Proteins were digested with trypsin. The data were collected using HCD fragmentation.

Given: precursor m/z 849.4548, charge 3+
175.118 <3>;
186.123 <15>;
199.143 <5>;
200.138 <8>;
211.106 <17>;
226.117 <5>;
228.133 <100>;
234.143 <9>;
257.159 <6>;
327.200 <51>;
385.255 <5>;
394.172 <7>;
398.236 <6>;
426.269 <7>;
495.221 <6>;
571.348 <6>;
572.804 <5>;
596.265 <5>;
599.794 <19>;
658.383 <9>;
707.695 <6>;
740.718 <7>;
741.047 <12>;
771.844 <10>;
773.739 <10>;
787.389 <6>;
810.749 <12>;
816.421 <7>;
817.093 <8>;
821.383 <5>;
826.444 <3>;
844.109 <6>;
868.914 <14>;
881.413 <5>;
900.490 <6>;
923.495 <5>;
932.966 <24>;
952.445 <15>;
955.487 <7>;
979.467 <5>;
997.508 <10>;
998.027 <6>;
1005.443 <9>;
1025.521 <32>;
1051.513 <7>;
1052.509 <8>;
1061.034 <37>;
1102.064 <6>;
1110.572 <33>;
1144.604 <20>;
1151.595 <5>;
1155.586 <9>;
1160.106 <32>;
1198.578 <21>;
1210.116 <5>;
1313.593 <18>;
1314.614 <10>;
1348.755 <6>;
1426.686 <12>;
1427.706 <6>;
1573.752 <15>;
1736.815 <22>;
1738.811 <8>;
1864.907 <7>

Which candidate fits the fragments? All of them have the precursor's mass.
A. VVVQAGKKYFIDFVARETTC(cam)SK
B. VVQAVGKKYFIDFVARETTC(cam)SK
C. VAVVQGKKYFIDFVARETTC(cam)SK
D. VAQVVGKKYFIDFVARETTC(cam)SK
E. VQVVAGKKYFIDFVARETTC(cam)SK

Select E (VQVVAGKKYFIDFVARETTC(cam)SK). Matching the b and y ions to the spectrum gives 22 for A, 23 for B, 19 for C, 20 for D and 25 for E.

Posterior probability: 99%
Marked peaks:
186.123,internal-GK
199.143,internal-VV
200.138,a2
211.106,b2-NH3
228.133,b2
234.143,y2
257.159,internal-AGK
327.200,b3
385.255,internal-AGKK
394.172,y3
398.236,internal-QVVA
426.269,b4
495.221,y4
596.265,y5
599.794,y10++
740.718,y19+++
741.047,y19+++ isotope
773.739,y20+++
787.389,y13++
816.421,y21+++
868.914,y14++
881.413,y7
932.966,y15++
952.445,y8
1025.521,y17++
1051.513,y9
1052.509,y18-NH3++
1061.034,y18++
1102.064,y19-NH3++
1110.572,y19++
1151.595,y20-NH3++
1160.106,y20++
1198.578,y10
1313.593,y11
1348.755,b12
1426.686,y12
1573.752,y13
1736.815,y14
1864.907,y15